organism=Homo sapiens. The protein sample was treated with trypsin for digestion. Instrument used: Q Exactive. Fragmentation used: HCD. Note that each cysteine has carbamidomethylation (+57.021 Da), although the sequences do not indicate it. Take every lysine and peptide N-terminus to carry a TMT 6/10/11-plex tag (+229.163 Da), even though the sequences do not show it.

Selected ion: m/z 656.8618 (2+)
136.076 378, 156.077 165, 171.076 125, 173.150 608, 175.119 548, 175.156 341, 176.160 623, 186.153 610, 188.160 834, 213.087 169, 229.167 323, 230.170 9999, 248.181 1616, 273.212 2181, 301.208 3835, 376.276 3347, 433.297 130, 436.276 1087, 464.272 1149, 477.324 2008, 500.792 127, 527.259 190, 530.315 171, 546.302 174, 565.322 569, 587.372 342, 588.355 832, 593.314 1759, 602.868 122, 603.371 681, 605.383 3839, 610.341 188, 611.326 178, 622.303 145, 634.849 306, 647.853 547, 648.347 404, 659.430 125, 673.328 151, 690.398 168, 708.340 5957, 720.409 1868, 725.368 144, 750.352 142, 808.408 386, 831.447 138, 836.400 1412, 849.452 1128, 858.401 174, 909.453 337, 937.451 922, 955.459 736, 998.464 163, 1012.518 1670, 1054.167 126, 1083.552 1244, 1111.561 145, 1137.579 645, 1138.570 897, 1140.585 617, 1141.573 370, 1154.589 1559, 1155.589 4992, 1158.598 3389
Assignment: AYEDQTK
Confidence in the match: 99%
Modifications: only the fixed ones | Elemental formula: C52[13C]8H95N11[15N]2O19 | Calculated monoisotopic mass: 1311.7076 Da | Precursor error: +1.1 ppm | Intensity explained: 66% | Protein match: GTP:AMP phosphotransferase AK3, mitochondrial (AK3, Q9UIJ7) | Protein positions: 175-181 | Species: Homo sapiens
Peak labels: imm(Y) (136.08), cleaved tag (230.17), a1 (273.21), b1 (301.21), y1 (376.28), a2 (436.28), b2 (464.27), y2 (477.32), a3 (565.32), y3-H2O (587.37), y3-NH3 (588.36), b3 (593.31), y3 (605.38), precursor-H2O++ (647.85), precursor-NH3++ (648.35), b4 (708.34), y4 (720.41), a5 (808.41), y5-H2O (831.45), b5 (836.40), y5 (849.45), a6 (909.45), b6 (937.45), y6 (1012.52)